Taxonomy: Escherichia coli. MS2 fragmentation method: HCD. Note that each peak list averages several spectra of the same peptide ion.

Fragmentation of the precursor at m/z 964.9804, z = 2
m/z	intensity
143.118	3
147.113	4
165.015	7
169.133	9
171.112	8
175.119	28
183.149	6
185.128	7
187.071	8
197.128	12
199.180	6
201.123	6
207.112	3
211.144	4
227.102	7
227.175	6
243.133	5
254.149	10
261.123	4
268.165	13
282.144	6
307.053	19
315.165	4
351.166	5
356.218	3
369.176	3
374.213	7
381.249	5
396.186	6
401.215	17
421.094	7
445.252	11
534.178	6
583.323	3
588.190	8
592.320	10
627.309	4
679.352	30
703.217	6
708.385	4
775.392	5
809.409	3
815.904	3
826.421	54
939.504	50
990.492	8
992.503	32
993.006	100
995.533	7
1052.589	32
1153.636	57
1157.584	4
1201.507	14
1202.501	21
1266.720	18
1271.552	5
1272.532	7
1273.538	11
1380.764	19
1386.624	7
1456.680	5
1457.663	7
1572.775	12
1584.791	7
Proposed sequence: EGINC[Dioxidation]NLTLLFSFAQAR (prob. 99%)
Modified residues: dioxidation on C5 | Elemental formula: C84H133N23O27S | Matched intensity: 44% | Stretches of unproven order: E1-G2, I3-C5, Q15-A16
Ions assigned: 1153.636 is y10, 826.421 is y7, 939.504 is y8, 1052.589 is y9, 679.352 is y6, 175.119 is y1, 1380.764 is y12, 1266.720 is y11, 445.252 is y4, 592.320 is y5, 171.112 is GI internal, 187.071 is b2, 374.213 is y3, 282.144 is b3-H2O, 199.180 is LL-CO internal, 227.175 is LL internal, 396.186 is b4-H2O, 143.118 is GI-CO internal